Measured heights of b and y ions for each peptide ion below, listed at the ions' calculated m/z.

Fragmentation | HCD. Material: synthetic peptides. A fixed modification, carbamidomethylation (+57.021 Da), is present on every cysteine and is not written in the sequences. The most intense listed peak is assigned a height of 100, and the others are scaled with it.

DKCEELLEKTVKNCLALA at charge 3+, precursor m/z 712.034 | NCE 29
- 203.139 = 71 y2
- 244.129 = 27 b2
- 274.176 = 4 y3
- 388.168 = 10 b6²⁺
- 404.160 = 12 b3
- 444.710 = 6 b7²⁺
- 509.232 = 5 b8²⁺
- 533.202 = 8 b4
- 623.803 = 15 b10²⁺
- 662.245 = 15 b5
- 736.929 = 4 y13²⁺
- 737.385 = 12 b12²⁺
- 775.329 = 30 b6
- 789.429 = 10 y7
- 794.406 = 6 b13²⁺
- 865.971 = 11 y15²⁺
- 874.421 = 12 b14²⁺
- 888.413 = 20 b7
- 930.963 = 20 b15²⁺
- 945.987 = 37 y16²⁺
- 966.482 = 100 b16²⁺
- 989.545 = 10 y9
- 1017.456 = 17 b8
- 1023.024 = 5 b17²⁺
- 1145.551 = 6 b9

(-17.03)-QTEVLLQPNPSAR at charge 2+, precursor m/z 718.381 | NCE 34
- 175.119 = 8 y1
- 213.087 = 4 b2
- 246.156 = 1 y2
- 342.130 = 33 b3
- 430.241 = 10 y4
- 441.198 = 74 b4
- 544.284 = 2 y5
- 554.282 = 19 b5
- 641.337 = 100 y6
- 667.366 = 1 b6
- 769.395 = 36 y7
- 882.479 = 35 y8
- 995.563 = 16 y9

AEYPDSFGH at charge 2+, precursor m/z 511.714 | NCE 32
- 156.077 = 23 y1
- 201.087 = 50 b2
- 213.098 = 24 y2
- 330.143 = 49 y6²⁺
- 360.167 = 10 y3
- 364.150 = 3 b3
- 411.674 = 15 y7²⁺
- 447.199 = 26 y4
- 562.226 = 24 y5
- 659.278 = 100 y6
- 822.342 = 21 y7

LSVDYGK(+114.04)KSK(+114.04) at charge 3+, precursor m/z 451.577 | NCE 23
- 201.123 = 16 b2
- 261.156 = 2 y1
- 348.188 = 2 y2
- 359.714 = 1 y4²⁺
- 388.225 = 3 y5²⁺
- 415.219 = 3 b4
- 469.756 = 19 y6²⁺
- 476.283 = 4 y3
- 527.270 = 23 y7²⁺
- 576.804 = 61 y8²⁺
- 620.320 = 100 y9²⁺
- 718.421 = 1 y4
- 775.442 = 4 y5
- 938.505 = 2 y6
- 1053.532 = 2 y7

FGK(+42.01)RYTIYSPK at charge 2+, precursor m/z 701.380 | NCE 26
- 147.113 = 13 y1
- 244.166 = 100 y2
- 331.198 = 35 y3
- 454.753 = 2 b7²⁺
- 494.261 = 14 y4
- 531.304 = 5 b4
- 536.285 = 2 b8²⁺
- 579.801 = 5 b9²⁺
- 607.345 = 3 y5
- 627.846 = 3 y10²⁺
- 628.327 = 7 b10²⁺
- 694.367 = 2 b5
- 708.393 = 2 y6
- 795.415 = 7 b6
- 871.456 = 3 y7
- 908.499 = 19 b7
- 1071.562 = 44 b8
- 1158.594 = 95 b9

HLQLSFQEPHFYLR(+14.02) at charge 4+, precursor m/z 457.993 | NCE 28
- 189.135 = 12 y1
- 251.150 = 40 b2
- 290.166 = 8 b5²⁺
- 375.208 = 46 y5²⁺
- 379.209 = 86 b3
- 423.735 = 66 y6²⁺
- 465.282 = 28 y3
- 492.293 = 48 b4
- 552.285 = 8 y8²⁺
- 579.325 = 11 b5
- 612.350 = 50 y4
- 625.819 = 41 y9²⁺
- 669.336 = 9 y10²⁺
- 749.409 = 9 y5
- 846.462 = 100 y6
- 975.505 = 21 y7

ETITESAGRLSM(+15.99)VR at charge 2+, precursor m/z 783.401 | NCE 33
- 175.119 = 100 y1
- 231.098 = 52 b2
- 274.187 = 21 y2
- 344.182 = 11 b3
- 417.734 = 2 y7²⁺
- 445.229 = 12 b4
- 453.253 = 2 y8²⁺
- 496.769 = 45 y9²⁺
- 508.255 = 11 y4
- 561.290 = 4 y10²⁺
- 574.272 = 4 b5
- 611.814 = 4 y11²⁺
- 621.339 = 12 y5
- 718.880 = 29 y13²⁺
- 945.464 = 12 b9
- 1058.548 = 9 b10
- 1145.580 = 4 b11
- 1292.615 = 4 b12
- 1391.683 = 9 b13

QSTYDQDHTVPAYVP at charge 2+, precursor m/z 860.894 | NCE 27
- 116.071 = 84 y1
- 215.139 = 52 y2
- 216.098 = 12 b2
- 317.146 = 6 b3
- 538.718 = 6 b9²⁺
- 546.292 = 13 y5
- 588.252 = 33 b10²⁺
- 672.297 = 99 b12²⁺
- 753.828 = 100 b13²⁺
- 803.363 = 33 b14²⁺
- 1076.428 = 13 b9
- 1175.496 = 96 b10
- 1343.586 = 27 b12
- 1506.650 = 41 b13
- 1605.718 = 10 b14